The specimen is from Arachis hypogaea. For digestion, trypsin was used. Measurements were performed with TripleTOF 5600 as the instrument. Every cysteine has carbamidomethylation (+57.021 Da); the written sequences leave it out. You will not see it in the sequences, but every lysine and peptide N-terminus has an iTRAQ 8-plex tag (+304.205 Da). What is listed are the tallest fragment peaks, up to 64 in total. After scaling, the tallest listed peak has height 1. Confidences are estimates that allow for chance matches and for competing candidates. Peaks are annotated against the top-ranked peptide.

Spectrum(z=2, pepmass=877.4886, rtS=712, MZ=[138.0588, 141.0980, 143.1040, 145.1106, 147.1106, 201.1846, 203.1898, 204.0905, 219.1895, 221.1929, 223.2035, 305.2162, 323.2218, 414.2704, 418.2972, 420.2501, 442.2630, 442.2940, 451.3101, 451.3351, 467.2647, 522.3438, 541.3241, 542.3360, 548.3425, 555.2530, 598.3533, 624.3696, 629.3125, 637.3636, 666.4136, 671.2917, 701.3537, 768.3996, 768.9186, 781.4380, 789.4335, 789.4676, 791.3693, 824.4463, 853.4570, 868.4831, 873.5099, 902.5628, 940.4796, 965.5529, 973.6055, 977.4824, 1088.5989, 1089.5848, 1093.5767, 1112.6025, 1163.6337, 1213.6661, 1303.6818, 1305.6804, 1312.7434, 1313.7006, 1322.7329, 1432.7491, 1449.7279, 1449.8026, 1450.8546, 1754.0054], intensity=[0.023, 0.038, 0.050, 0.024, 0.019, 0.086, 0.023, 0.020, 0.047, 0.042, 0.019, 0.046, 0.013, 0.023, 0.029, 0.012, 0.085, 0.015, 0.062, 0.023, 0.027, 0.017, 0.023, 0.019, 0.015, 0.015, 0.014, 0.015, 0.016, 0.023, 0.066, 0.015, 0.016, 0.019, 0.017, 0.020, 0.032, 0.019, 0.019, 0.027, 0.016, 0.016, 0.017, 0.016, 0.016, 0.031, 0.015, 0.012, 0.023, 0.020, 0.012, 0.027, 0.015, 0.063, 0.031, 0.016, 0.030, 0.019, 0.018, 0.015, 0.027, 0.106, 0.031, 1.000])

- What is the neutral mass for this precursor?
  Mass (neutral) 1752.963 Da, computed as (m/z − 1.00728) × 2.

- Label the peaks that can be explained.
  451.3101 -> y1; 666.4136 -> y4; 781.4380 -> y5; 965.5529 -> y7; 1213.6661 -> y9; 1312.7434 -> y10; 442.2630 -> b1; 789.4676 -> b4; 1088.5989 -> b7; 1303.6818 -> b10; 624.3696 -> b3-H2O; 414.2704 -> a1; 1754.0054 -> p

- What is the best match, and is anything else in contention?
  HVTFLADGSAK, good

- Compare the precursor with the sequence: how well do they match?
  Against the calculated m/z of 877.5065, the error is -20.4 ppm.

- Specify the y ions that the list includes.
  y1, y4, y5, y7, y9 and y10.

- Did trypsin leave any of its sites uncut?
  No missed cleavages.

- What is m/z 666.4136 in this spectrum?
  The peak at m/z 666.4136 comes from y4, that is, the last 4 residues (GSAK), charge 1+.